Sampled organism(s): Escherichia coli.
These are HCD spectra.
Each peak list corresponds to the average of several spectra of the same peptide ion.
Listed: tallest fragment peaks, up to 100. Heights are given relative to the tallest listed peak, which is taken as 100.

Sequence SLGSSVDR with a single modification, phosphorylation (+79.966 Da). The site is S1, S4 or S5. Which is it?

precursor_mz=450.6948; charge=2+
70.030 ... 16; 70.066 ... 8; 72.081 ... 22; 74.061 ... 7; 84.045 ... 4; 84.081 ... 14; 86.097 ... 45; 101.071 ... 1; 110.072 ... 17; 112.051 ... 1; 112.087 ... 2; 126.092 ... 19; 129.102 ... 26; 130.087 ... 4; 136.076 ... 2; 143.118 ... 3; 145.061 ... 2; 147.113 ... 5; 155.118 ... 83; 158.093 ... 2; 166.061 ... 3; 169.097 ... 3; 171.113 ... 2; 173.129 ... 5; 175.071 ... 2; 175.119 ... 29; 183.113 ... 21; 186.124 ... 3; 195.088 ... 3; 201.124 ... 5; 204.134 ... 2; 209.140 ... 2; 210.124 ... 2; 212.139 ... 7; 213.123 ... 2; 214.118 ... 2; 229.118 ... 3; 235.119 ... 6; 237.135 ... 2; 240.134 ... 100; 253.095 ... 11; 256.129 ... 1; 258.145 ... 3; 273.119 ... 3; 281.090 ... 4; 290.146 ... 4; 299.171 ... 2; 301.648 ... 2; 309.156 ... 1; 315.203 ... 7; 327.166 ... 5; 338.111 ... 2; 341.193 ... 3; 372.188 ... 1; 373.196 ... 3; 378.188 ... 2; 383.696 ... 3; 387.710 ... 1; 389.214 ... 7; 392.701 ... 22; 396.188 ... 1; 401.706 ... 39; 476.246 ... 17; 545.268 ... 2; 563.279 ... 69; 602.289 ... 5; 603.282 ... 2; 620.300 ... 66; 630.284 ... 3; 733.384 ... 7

The site is S1, that is, S[Phospho]LGSSVDR. Judged by y5 at 563.279, y6 at 620.300 and y7 at 733.384, the fit is to S1 and not to S4. The ions y4 at 476.246, y5 at 563.279 and y6 at 620.300 fit S1 and not S5.

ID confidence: 99%
Fragment ions:
- 72.081: immonium V
- 86.097: immonium L/I
- 112.087: immonium R-NH3
- 143.118: internal-LG-CO
- 145.061: internal-GS
- 158.093: y1-NH3
- 171.113: internal-LG
- 175.071: internal-SS
- 175.119: y1
- 183.113: b2-H3PO4
- 240.134: b3-H3PO4
- 253.095: a2
- 258.145: internal-LGS
- 273.119: y2-NH3
- 281.090: b2
- 290.146: y2
- 301.648: y6-H2O^2
- 327.166: b4-H3PO4
- 338.111: b3
- 372.188: y3-NH3
- 389.214: y3
- 401.706: precursor-H3PO4^2
- 476.246: y4
- 545.268: y5-H2O
- 563.279: y5
- 602.289: y6-H2O
- 603.282: y6-H2O iso1
- 620.300: y6
- 733.384: y7